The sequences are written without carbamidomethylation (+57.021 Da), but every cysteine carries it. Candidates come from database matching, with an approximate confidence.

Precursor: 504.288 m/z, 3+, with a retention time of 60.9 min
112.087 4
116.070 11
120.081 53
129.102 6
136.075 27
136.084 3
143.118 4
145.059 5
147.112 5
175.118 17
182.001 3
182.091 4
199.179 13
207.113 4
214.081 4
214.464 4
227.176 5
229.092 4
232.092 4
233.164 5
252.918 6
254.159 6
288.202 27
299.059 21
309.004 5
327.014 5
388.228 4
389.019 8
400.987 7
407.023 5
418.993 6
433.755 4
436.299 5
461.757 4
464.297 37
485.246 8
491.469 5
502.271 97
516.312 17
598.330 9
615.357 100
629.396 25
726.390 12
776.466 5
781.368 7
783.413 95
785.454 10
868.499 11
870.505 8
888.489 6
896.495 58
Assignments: 112.087 [immonium R-NH3], 120.081 [immonium F], 175.118 [y_1], 199.179 [internal LL-CO], 227.176 [internal LL], 229.092 [internal NN], 254.159 [b_2], 388.228 [y_3], 436.299 [a_4], 464.297 [b_4], 485.246 [y_4-NH3], 502.271 [y_4], 598.330 [y_5-NH3], 615.357 [y_5], 726.390 [b_6], 783.413 [b_7], 785.454 [y_7], 868.499 [a_8], 896.495 [b_8]
Assignment: RPPLFDGLLNNVR
Match probability: 0.99
Alternatives: -
Modifications: none; Formula: C68H111N21O18; Backbone bonds with an ion: 8 of 12; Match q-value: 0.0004; Precursor neutral mass: 1509.842 Da; Residues whose order the peaks leave open: R1-P2, P3-L4, F5-D6, N11-V12

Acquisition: The sample was obtained from Paramecium tetraurelia. The protein sample was treated with trypsin for digestion. Mass spectrometer: timsTOF Pro 2.